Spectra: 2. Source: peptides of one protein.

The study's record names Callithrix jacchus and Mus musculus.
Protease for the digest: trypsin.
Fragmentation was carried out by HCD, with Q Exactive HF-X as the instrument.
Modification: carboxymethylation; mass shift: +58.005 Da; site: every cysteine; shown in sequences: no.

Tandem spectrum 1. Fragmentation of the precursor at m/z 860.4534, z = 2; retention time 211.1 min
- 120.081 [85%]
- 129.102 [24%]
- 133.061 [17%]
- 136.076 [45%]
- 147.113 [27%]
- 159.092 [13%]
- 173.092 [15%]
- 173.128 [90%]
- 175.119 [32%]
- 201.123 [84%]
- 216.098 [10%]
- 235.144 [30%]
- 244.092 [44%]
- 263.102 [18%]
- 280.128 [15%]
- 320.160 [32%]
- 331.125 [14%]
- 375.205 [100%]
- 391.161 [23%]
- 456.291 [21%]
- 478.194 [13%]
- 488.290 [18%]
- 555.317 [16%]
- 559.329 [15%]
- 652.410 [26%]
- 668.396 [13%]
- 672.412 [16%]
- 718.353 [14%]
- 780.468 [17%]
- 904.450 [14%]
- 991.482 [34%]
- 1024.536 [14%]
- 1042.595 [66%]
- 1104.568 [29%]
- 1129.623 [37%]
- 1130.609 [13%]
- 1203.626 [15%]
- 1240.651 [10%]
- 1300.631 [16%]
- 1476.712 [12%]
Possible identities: {"TVFDQSPSSVIALPMK": 0.99}
Ions assigned:
120.08 immonium F
129.10 y1-H2O
147.11 y1
173.13 a2
201.12 b2
216.10 int. QS
244.09 int. DQ
263.10 int. FD
331.13 int. DQS
375.21 y3
391.16 int. FDQ
478.19 int. FDQS
488.29 y4
555.32 int. PSSVIA
559.33 y5
672.41 y6
1042.60 y10
1129.62 y11
1240.65 y12-NH3

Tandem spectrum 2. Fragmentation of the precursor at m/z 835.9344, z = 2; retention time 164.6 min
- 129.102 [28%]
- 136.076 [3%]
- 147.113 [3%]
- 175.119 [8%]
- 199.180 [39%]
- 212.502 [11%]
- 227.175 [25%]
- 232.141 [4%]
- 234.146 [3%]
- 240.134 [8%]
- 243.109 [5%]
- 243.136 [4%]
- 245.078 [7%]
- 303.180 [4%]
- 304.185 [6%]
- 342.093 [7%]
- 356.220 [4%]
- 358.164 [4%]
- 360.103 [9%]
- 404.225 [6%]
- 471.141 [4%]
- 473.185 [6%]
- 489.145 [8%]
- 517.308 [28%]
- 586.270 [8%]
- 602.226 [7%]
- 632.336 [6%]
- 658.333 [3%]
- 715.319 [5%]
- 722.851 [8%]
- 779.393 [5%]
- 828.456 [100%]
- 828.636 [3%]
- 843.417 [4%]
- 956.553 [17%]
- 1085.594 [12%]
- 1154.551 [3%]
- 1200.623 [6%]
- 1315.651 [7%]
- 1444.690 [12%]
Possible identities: {"IIEDDEKPVDLTAGR": 0.99}
Ions assigned:
175.12 y1
199.18 a2
227.18 b2
232.14 y2
243.14 int. IE
245.08 int. ED
303.18 y3
342.09 int. EDD-H2O
356.22 b3
358.16 int. IED
360.10 int. EDD
404.23 y4
473.19 int. IEDD
489.15 int. EDDE
517.31 y5
586.27 b5
632.34 y6
658.33 y12++
715.32 b6
722.85 y13++
779.39 y14++
828.46 y8
843.42 b7
956.55 y9
1085.59 y10
1154.55 b10
1200.62 y11
1315.65 y12
1444.69 y13

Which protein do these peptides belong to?
Protein piccolo (PCLO, F7GR19, Callithrix jacchus).